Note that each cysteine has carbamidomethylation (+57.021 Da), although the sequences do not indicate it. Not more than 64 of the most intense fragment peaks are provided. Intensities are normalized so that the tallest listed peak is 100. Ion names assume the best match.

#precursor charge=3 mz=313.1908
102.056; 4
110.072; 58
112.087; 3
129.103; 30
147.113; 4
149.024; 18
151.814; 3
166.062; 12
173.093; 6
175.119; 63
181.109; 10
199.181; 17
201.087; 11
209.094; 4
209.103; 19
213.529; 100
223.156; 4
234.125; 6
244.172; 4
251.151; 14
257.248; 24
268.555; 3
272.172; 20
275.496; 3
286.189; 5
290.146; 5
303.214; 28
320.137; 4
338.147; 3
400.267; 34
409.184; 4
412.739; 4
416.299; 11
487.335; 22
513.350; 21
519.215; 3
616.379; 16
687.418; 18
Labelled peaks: {"y1 +R": 175.119, "y2 +K": 303.214, "y3 +I": 416.299, "y4 +A": 487.335, "y4++": 244.172, "y5 +E": 616.379, "y6 +A": 687.418, "y7++ +H": 412.739, "y7+++": 275.496, "b2 +LH": 251.151, "y2-NH3": 286.189, "a2": 223.156, "internal-HAE-H2O": 320.137, "internal-HAE": 338.147, "internal-HAEA": 409.184, "immonium E": 102.056, "immonium H": 110.072, "immonium R-NH3": 112.087}
Potential peptides:
1. LHAEAIKR - very strong
PTMs: none
Chemical formula: C41H72N14O11
Mass error: +0.1 ppm
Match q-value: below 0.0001
Species: Homo sapiens

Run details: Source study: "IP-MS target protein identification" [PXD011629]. Conditions of this sample: material: SDS-PAGE gel band of immunoprecipitate; treatment: immunoprecipitation with monoclonal antibody; extract: antibody pull-down, in-gel digest. For digestion, trypsin was used. Fragmentation used: HCD.